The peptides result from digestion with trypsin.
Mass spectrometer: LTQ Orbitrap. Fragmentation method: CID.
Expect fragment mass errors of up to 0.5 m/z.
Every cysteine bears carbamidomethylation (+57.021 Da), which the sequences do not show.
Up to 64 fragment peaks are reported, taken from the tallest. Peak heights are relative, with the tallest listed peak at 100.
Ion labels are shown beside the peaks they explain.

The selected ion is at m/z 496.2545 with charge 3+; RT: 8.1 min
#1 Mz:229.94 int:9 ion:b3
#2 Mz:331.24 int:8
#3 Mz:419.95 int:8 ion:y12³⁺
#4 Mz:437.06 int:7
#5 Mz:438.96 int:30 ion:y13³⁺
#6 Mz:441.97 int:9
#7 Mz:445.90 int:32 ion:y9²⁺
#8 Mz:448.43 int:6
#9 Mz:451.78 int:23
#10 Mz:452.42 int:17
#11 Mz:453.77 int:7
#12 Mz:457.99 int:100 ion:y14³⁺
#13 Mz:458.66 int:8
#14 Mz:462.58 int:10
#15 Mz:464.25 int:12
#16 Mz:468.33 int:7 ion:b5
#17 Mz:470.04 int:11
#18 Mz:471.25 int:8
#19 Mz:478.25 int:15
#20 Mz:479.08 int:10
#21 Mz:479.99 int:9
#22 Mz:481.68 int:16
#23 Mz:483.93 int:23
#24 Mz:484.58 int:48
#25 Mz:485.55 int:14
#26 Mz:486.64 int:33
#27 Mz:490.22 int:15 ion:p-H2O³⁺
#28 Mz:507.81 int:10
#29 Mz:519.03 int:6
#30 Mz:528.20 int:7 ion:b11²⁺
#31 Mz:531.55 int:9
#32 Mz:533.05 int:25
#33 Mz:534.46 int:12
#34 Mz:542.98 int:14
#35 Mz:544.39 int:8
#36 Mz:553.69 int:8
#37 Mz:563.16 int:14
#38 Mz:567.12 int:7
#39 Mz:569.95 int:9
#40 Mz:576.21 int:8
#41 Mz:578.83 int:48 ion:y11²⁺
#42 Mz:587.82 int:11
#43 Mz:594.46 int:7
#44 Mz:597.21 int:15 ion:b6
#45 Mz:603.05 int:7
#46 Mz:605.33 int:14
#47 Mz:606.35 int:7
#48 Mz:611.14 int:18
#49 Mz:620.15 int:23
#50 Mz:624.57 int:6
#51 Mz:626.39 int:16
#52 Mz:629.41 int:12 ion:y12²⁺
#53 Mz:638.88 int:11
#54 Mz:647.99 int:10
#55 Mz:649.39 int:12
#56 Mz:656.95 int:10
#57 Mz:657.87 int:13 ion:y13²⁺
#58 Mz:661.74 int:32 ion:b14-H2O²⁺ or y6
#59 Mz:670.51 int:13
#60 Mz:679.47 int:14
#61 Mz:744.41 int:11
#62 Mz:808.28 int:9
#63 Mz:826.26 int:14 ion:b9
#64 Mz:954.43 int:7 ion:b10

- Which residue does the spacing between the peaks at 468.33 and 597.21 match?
  The residue matching the gap of 128.88 is glutamate (E), residue mass 129.04.

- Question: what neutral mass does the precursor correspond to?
  Computed: 1485.742 Da. Method: (m/z − 1.00728) × 3.

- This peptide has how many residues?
  It has 15 residues.

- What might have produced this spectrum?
  1. DGGTHETGAKTAITK (confidence 99%)

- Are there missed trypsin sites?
  Missed after K10; count 1.

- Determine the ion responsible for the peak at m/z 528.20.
  m/z 528.20 is labelled b11²⁺, which refers to the first 11 residues (DGGTHETGAKT), charge 2+.

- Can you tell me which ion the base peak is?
  Ion: y14³⁺. m/z: 457.99. Corresponds to the last 14 residues (GGTHETGAKTAITK), charge 3+.

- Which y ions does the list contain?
  y9, y11, y12, y13 and y14.